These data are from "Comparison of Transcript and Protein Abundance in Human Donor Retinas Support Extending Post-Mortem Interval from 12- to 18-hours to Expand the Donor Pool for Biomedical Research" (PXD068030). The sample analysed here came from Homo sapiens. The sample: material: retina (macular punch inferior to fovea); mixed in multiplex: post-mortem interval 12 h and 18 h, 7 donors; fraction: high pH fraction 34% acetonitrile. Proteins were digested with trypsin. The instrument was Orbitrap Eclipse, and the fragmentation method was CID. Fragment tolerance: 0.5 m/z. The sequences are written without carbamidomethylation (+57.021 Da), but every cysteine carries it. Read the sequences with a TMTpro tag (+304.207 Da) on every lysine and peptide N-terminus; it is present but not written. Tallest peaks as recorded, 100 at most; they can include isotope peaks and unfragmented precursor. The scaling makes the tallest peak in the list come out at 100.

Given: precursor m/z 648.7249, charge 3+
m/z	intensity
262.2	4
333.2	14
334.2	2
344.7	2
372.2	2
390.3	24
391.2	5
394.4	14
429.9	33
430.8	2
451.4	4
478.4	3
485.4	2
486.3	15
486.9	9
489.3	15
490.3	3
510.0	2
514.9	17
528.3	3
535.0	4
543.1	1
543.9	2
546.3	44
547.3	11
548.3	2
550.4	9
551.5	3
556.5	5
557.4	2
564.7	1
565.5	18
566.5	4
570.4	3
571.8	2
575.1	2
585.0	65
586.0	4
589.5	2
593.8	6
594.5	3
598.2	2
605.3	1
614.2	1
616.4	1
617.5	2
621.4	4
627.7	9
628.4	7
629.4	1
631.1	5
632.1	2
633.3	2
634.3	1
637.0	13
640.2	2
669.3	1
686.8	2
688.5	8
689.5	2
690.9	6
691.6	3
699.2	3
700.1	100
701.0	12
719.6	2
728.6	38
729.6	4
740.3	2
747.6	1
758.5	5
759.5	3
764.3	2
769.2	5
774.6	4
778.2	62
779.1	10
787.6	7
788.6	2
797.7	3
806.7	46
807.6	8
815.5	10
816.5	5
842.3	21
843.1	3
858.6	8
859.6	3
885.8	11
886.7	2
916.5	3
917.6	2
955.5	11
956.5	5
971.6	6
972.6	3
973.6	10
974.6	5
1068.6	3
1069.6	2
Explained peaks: 262.2 (y2 +SR), 333.2 (y3 +A), 390.3 (y4 +G), 489.3 (y5 +V), 546.3 (y6 +G), 758.5 (y8 +LV), 815.5 (y9 +G), 916.5 (y10 +T), 973.6 (y11 +G), 543.9 (y12²⁺ +L), 617.5 (b4), 688.5 (b5 +A), 787.6 (b6 +V), 394.4 (b6²⁺), 858.6 (b7 +A), 429.9 (b7²⁺), 971.6 (b8 +L), 514.9 (b9²⁺ +G), 565.5 (b10²⁺ +T), 700.1 (b13²⁺ +GLV), 778.2 (b15²⁺ +GV), 806.7 (b16²⁺ +G), 842.3 (b17²⁺ +A), 885.8 (b18²⁺ +S), 528.3 (y6-H2O), 955.5 (y11-H2O), 585.0 (b11-H2O²⁺), 728.6 (y17²⁺ or b14²⁺), 391.2 (y4 isotope), 490.3 (y5 isotope), 547.3 (y6 isotope), 689.5 (b5 isotope), 759.5 (y8 isotope), 788.6 (b6 isotope), 816.5 (y9 isotope), 859.6 (b7 isotope), 917.6 (y10 isotope), 972.6 (b8 isotope), 974.6 (y11 isotope)
Candidate sequences:
1. LAAGAVALGTGLVGVGASR 99%
Precursor error: +2.1 ppm; Matched intensity: 73%; Backbone bonds with an ion: 14 of 18; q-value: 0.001; Observed mass: 1943.153 Da; Specificity: one end was not made by the enzyme; Order taken from the database: L1-G4, L12-V13